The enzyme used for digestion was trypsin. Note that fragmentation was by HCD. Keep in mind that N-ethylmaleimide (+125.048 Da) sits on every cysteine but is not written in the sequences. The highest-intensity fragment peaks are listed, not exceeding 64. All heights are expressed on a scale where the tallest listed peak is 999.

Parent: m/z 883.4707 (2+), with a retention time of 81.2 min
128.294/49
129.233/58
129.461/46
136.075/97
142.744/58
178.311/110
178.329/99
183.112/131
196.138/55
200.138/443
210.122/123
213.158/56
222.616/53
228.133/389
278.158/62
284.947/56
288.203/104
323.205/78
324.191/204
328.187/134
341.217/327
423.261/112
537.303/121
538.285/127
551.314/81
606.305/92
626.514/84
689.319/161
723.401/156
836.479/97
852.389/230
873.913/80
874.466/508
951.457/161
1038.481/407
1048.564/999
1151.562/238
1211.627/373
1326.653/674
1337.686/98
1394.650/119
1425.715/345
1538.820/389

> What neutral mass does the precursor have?
Using (m/z − 1.00728) × 2, the mass is 1764.927 Da.

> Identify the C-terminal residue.
Lysine [K].

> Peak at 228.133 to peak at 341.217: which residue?
Here the gap is 113.084, a match for leucine or isoleucine (L/I) with its residue mass of 113.084.

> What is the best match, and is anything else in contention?
QVLVDYPDLATYLQK
Probability: 99%

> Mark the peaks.
y9 1048.564, y11 1326.653, precursor-H2O 2+ 874.466, a2 200.138, b2 228.133, y10 1211.627, y12 1425.715, b3 341.217, b3-NH3 324.191, y6 723.401, internal-LVD 328.187, b5-NH3 538.285, b2-H2O 210.122, b5-H2O 537.303, b4-NH3 423.261, imm(Y) 136.075, y7 836.479, y4 551.314, b3-H2O 323.205, internal-VL 213.158